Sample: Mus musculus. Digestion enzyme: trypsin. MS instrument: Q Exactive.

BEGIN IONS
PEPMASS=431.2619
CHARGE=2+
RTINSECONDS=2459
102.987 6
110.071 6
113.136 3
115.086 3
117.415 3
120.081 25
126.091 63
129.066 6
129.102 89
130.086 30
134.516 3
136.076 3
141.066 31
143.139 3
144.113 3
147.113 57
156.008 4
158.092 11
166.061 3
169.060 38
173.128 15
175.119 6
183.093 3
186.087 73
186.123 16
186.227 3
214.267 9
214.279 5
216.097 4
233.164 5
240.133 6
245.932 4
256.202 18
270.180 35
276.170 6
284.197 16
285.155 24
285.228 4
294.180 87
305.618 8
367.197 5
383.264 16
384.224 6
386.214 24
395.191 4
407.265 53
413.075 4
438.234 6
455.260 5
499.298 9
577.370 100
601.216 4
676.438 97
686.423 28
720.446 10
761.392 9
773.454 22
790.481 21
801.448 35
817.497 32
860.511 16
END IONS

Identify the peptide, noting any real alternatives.
ANVK[+42.0106]IFK [0.99]

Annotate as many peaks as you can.
| m/z | ion |
|---|---|
| 577.37 | y4 |
| 676.44 | y5 |
| 129.10 | y1-18 |
| 294.18 | y2 |
| 186.09 | b2 |
| 126.09 | Imm-K(ac)-17 |
| 147.11 | y1 |
| 407.27 | y3 |
| 169.06 | b2-17 |
| 270.18 | internal-VK[+42.0106] |
| 130.09 | y1-17 |
| 120.08 | Imm-F |
| 285.16 | b3 |
| 773.45 | y6-17 |
| 790.48 | y6 |
| 256.20 | internal-K[+42.0106]I-28 |
| 284.20 | internal-K[+42.0106]I |
| 383.26 | internal-VK[+42.0106]I |
| 158.09 | a2 |
| 384.22 | internal-NVK[+42.0106] |
| 276.17 | y2-18 |
| 438.23 | b4-17 |
| 455.26 | b4 |

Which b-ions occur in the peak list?
b2, b3 and b4.

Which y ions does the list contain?
y1, y2, y3, y4, y5 and y6.

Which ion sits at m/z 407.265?
m/z 407.265, ion y3, the last 3 residues (IFK), charge 1+.

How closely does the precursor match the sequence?
The theoretical m/z is 431.2633, which gives an error of -3.2 ppm.